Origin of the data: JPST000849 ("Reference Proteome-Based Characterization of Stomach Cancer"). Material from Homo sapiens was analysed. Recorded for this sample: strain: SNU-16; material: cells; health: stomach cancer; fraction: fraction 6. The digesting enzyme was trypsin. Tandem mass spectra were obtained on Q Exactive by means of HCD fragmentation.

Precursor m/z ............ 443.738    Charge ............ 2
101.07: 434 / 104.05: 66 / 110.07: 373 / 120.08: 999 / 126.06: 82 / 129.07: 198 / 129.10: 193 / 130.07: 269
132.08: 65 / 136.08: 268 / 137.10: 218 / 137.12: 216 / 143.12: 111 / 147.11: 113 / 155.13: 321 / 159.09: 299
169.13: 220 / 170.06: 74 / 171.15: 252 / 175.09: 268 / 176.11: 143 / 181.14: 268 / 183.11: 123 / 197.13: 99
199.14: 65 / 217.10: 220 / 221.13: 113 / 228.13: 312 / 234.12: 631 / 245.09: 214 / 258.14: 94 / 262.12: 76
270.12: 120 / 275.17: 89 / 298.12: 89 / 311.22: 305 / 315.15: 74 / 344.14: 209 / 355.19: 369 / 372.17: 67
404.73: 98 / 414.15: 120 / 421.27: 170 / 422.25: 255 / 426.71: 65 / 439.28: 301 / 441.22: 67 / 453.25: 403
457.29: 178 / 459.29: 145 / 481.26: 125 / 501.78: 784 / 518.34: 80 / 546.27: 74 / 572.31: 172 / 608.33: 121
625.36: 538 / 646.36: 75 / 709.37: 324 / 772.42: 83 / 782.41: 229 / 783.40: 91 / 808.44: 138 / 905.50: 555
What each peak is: 155.13 y1 | 311.22 y3 | 439.28 y4 | 625.36 y5 | 772.42 y6 | 262.12 b2 | 137.12 y1-H2O | 421.27 y4-H2O | 422.25 y4-NH3 | 608.33 y5-NH3 | 245.09 b2-NH3 | 234.12 a2 | 372.17 int(WQG) | 101.07 immonium Q | 120.08 immonium F | 159.09 immonium W
Likeliest peptide: NFWQGVK(+8.01) [confident, 99%]
Modified residues: a heavy SILAC label on K7; Formula: C36[13C]6H59N9[15N]2O10; Matched intensity: 36%; From protein: Gem-associated protein 5 (GEMIN5, Q8TEQ6); Location: 420-426; Precursor neutral mass: 885.461 Da; Residues the ladder does not order: G5-V6